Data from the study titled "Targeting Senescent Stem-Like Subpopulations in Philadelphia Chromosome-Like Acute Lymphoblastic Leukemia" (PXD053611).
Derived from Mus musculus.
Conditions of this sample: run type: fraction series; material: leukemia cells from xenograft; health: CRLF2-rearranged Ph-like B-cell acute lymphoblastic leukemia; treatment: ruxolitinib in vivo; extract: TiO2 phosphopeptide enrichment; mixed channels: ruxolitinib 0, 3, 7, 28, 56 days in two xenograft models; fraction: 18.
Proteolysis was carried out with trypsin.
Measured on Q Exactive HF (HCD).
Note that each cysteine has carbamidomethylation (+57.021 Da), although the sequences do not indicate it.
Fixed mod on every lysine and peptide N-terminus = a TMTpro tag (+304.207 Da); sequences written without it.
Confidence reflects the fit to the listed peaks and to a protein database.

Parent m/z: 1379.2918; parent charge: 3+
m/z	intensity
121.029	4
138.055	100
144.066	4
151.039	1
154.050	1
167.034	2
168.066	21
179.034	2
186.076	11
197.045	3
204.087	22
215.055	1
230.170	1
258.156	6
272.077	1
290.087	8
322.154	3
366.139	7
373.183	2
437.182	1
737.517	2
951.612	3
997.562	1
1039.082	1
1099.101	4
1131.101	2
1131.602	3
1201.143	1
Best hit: unidentified
Precursor neutral mass: 4134.854 Da